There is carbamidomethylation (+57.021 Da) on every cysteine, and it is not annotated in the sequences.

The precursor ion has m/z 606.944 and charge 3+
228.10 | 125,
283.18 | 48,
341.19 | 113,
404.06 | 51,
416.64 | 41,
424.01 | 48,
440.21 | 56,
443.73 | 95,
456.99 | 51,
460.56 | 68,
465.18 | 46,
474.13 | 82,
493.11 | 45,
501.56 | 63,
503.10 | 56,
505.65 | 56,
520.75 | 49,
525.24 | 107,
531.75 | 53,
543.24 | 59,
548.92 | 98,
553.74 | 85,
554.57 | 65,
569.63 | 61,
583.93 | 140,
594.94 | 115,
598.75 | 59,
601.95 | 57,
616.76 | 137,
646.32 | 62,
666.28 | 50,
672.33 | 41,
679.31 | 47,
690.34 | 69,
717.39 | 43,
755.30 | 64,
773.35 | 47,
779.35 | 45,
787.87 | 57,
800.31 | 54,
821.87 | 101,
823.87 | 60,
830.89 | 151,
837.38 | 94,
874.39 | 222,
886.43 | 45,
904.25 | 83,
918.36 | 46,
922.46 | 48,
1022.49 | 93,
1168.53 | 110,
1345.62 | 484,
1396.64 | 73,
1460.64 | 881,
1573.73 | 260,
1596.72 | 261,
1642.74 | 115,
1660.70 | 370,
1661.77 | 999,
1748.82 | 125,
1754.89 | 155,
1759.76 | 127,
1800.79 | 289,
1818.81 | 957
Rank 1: ASSLDLEEHM[Oxidation]EKEER
Assignment confidence: high, 99%
Modifications: oxidation on M10; Molecular formula: C73H119N21O31S; Intensity explained: 45%; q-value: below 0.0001; Source protein: Regulator of cell morphogenesis and NO signaling (SAMN05444388_11232, A0A1M6ZMF3); Species: Flavobacterium johnsoniae; Measured neutral mass: 1817.810 Da; Order taken from the database: E7-H9, E11-R15
Annotated peaks:
690.34: y5
837.38: y6
616.76: y9^2+
1345.62: y10
1460.64: y11
1573.73: y12
830.89: y13^2+
874.39: y14^2+
672.33: y5-H2O
543.24: y8-H2O^2+
1168.53: y9-CH4SO
1396.64: y11-CH4SO
1642.74: y13-H2O
821.87: y13-H2O^2+
228.10: b3-H2O
341.19: b4-H2O
1818.81: precursor

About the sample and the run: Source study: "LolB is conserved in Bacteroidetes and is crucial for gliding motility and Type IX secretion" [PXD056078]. The sample analysed here came from Flavobacterium johnsoniae. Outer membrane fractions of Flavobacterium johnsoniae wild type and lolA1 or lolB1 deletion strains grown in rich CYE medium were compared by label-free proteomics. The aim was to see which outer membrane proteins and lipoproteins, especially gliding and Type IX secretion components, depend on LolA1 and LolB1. The protease here was trypsin. Spectrometer: timsTOF Pro.